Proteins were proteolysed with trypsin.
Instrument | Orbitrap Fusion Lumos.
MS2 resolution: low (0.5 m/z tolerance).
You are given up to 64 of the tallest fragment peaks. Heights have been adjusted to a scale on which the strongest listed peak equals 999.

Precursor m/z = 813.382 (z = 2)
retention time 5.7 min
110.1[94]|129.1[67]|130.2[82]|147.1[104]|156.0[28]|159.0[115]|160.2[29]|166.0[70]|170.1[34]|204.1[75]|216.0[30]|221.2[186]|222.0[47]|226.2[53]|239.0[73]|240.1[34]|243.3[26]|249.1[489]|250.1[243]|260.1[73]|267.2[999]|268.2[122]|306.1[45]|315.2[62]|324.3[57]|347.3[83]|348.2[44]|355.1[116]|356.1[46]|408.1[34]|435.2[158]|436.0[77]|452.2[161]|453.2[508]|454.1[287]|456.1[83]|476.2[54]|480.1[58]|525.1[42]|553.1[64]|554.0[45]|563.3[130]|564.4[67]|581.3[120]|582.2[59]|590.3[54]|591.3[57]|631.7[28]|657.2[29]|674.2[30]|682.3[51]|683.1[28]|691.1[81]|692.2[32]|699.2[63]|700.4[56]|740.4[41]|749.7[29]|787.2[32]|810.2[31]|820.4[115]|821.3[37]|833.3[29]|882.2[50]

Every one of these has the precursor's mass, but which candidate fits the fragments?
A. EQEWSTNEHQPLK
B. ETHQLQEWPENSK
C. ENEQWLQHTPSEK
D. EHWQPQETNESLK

Choose D, EHWQPQETNESLK. The counts of b and y ions that match are 3 for A, 3 for B, 4 for C and 11 for D.

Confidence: 0.99
Assignments:
* 147.1 = y1+
* 260.1 = y2+
* 347.3 = y3+
* 476.2 = y4+
* 590.3 = y5+
* 820.4 = y7+
* 267.2 = b2+
* 453.2 = b3+
* 581.3 = b4+
* 129.1 = y1-H2O+
* 130.2 = y1-NH3+
* 243.3 = y2-NH3+
* 249.1 = b2-H2O+
* 435.2 = b3-H2O+
* 563.3 = b4-H2O+
* 239.0 = a2+
* 110.1 = immonium H
* 159.0 = immonium W
* 582.2 = b4+ 13C
* 821.3 = y7+ 13C